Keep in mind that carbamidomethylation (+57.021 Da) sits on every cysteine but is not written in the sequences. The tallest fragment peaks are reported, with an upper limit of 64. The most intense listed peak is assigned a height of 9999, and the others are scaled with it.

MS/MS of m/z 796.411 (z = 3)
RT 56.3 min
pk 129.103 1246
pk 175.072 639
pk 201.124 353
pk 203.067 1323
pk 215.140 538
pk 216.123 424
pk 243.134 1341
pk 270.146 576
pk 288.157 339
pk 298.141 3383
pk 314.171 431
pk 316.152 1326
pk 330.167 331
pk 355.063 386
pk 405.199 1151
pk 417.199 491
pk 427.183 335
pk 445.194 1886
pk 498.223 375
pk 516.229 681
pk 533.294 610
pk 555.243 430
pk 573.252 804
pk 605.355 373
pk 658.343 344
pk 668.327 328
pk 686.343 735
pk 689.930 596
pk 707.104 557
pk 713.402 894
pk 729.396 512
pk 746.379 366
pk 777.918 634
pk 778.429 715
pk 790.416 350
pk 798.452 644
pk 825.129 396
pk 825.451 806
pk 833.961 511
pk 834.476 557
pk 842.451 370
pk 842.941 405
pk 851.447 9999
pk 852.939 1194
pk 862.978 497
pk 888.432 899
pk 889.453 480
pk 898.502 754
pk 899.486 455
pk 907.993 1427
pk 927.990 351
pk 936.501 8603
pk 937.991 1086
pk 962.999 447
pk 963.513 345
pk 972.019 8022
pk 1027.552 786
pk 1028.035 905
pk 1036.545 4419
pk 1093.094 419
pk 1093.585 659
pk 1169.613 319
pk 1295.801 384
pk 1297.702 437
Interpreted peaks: 175.072 = a(2), 201.124 = int. SL, 203.067 = b(2), 215.140 = int. LE-CO, 243.134 = int. LE, 288.157 = a(3), 298.141 = b(3)-H2O, 314.171 = int. LEA, 316.152 = b(3), 330.167 = int. SLE, 405.199 = y(3), 417.199 = a(4), 427.183 = b(4)-H2O, 445.194 = b(4), 498.223 = b(5)-H2O, 516.229 = b(5), 533.294 = y(4), 555.243 = b(6)-H2O, 573.252 = b(6), 658.343 = a(7), 668.327 = b(7)-H2O, 686.343 = b(7), 746.379 = y(12)^2, 790.416 = parent-H2O^3, 842.451 = y(14)-H2O^2, 842.941 = y(14)-NH3^2, 851.447 = y(14)^2, 888.432 = y(7), 899.486 = y(15)-NH3^2, 907.993 = y(15)^2, 927.990 = y(16)-NH3^2, 936.501 = y(16)^2, 963.513 = y(17)-NH3^2, 972.019 = y(17)^2, 1028.035 = y(18)-NH3^2, 1036.545 = y(18)^2, 1093.094 = y(19)^2
Ranking: {"DSLEAGLPLQVRGYPEEKKEE": "firm"}
Modifications: none
Matched intensity: 77%
Bond coverage: 10 of 20
From protein: Chromogranin-A (CHGA, P10645)
Taxon: Homo sapiens
Observed mass: 2386.211 Da
Order taken from the database: D1-S2, P8-L9, Q10-Y14, P15-E17, K19-E21

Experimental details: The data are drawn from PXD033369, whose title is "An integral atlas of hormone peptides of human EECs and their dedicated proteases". Organism(s): Homo sapiens. Data were acquired on peptides that had not been treated with a protease. These spectra were measured on Orbitrap Exploris 480.